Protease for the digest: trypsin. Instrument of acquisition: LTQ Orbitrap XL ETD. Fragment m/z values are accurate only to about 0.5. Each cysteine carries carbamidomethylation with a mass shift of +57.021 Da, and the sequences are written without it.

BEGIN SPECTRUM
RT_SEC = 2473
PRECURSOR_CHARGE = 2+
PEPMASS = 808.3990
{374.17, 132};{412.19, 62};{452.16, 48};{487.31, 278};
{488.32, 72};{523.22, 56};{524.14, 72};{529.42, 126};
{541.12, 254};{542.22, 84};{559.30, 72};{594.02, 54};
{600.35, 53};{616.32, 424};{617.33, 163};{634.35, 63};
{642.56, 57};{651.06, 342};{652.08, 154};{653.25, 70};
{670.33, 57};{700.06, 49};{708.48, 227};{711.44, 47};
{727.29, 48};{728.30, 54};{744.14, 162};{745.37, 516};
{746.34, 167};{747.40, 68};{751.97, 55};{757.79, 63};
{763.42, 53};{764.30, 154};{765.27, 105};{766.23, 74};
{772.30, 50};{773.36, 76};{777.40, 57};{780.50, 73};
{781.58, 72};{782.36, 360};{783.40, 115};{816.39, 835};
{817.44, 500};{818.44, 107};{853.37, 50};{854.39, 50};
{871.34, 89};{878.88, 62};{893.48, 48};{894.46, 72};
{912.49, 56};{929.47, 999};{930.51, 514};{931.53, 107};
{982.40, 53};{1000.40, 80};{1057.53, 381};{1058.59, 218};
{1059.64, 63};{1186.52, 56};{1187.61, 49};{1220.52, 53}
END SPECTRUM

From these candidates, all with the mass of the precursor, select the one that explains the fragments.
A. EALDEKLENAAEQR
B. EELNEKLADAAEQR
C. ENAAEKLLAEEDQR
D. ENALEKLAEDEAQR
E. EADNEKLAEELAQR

Choice E, EADNEKLAEELAQR.

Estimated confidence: 99%
Assigned peaks: 374.17 = y3, 487.31 = y4, 616.32 = y5, 745.37 = y6, 816.39 = y7, 929.47 = y8, 1057.53 = y9, 529.42 = y9^2, 1186.52 = y10, 651.06 = y11^2, 708.48 = y12^2, 744.14 = y13^2, 559.30 = b5, 871.34 = b8, 1000.40 = b9, 727.29 = y6-18, 728.30 = y6-17, 912.49 = y8-17, 412.19 = b4-18, 541.12 = b5-18, 670.33 = b6-17, 782.36 = b7-18, 853.37 = b8-18, 982.40 = b9-18, 488.32 = y4+i, 617.33 = y5+i, 746.34 = y6+i, 783.40 = b7-18+i, 817.44 = y7+i, 930.51 = y8+i, 1058.59 = y9+i, 1187.61 = y10+i